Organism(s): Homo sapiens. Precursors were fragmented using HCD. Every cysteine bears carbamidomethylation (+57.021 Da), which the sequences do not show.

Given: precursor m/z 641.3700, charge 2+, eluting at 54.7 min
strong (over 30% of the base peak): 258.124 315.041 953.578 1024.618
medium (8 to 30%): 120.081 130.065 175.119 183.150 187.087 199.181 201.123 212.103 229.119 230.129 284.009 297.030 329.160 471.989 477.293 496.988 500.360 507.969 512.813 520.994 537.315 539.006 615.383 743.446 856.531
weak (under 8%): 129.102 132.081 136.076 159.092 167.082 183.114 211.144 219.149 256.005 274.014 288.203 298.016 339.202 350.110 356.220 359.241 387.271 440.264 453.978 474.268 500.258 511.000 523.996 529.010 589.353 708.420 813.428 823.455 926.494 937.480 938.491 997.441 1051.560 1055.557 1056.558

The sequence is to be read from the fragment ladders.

Precursor: m/z 641.3700; charge: 2+; neutral mass: 1280.725 Da.

For the y series, read from the C-terminus and start from water plus a proton (19.018):
y1 175.119: +156.101 = R
y2 288.203: +113.084 = L/I
y3 387.271: +99.068 = V
y4 500.360: +113.089 = L/I
y5 615.383: +115.023 = D
y6 743.446: +128.063 = Q
y7 856.531: +113.085 = L/I
y8 953.578: +97.047 = P
y9 1024.618: +71.040 = A
Final y -> MH+: 257.11 = tentatively A + W, or E + Q, order unknown

b ions, from the N-terminus, starting at a proton (1.007):
b2 258.124: +257.117 = tentatively A + W, or E + Q, order unknown
b3 329.160: +71.036 = A

Putting the steps together: [257.117]APLQDLVLR. This is not a full sequence. Mass does not tell L from I, so L stands for either.

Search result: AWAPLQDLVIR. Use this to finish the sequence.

The gap of 257.117 is AW, calculated 257.116.
The whole peptide comes to 1280.724 Da, against 1280.725 measured.

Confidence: near certain, 99%
Annotation:
y8	953.578
b2	258.124
y9	1024.618
y6	743.446
y8 2+	477.293
a2	230.129
b3	329.160
y1	175.119
y5	615.383
y4	500.360
internal-PL-CO	183.150
y7	856.531
internal-DL-CO	201.123
internal-DL	229.119
y9 2+	512.813
y2	288.203
internal-PL	211.144
internal-PLQ	339.202
Imm-W	159.092
y3	387.271